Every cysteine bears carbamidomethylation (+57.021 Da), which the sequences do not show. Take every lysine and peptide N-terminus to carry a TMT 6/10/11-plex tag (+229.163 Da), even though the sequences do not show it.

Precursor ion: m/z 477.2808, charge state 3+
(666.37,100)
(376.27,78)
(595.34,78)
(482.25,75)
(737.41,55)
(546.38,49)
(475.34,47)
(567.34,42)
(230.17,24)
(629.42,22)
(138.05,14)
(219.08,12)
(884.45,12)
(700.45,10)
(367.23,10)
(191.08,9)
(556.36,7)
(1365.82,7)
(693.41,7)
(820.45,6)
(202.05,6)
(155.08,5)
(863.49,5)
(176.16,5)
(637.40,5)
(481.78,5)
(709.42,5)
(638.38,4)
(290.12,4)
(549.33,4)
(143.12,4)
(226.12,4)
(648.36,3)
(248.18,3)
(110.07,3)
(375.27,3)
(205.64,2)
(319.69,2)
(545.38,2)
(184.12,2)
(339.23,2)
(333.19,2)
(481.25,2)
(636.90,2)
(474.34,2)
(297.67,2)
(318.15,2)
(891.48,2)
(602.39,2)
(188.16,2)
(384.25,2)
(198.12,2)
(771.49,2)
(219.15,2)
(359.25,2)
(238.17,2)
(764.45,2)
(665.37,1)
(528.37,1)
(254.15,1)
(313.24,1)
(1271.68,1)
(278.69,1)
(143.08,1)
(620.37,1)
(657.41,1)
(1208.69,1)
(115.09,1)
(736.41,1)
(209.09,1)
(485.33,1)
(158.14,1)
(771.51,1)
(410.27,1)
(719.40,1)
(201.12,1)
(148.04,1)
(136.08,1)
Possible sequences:
1. HDLAAM(ox)AVK, probability 0.99
Mods: oxidation on M6
Formula: C57[13C]8H110N14[15N]2O17S
Share of listed intensity explained: 85%
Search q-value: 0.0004
From protein: Uncharacterized protein (NEMVEDRAFT_v1g207973, A7S7G4)
Protein's organism: Nematostella vectensis
Stretches of unproven order: none
Assigned peaks: b4 (666.37); y1 (376.27); b3 (595.34); b2 (482.25); b5 (737.41); y3 (546.38); y2 (475.34); a3 (567.34); cleaved tag (230.17); y4-CH4SO (629.42); int. AM(ox) (219.08); b6 (884.45); y5-CH4SO (700.45); b1 (367.23); int. AM(ox)-CO (191.08); y4 (693.41); b6-CH4SO (820.45); a5 (709.42); a4 (638.38); int. AAM(ox) (290.12); b4-H2O (648.36); imm(H) (110.07); b1(2+) (184.12); a1 (339.23); int. M(ox)AV (318.15); b7-CH4SO (891.48); y6-CH4SO (771.49); y1-NH3 (359.25); y2(2+) (238.17); y5 (764.45); y3-H2O (528.37); int. AA (143.08); int. AA-CO (115.09); b5-H2O (719.40)

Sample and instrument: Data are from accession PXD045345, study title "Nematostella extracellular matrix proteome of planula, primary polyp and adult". Sample from Nematostella vectensis. Sample details: material: decellularized mesoglea (extracellular matrix). The peptides result from digestion with trypsin. Which instrument? Q Exactive.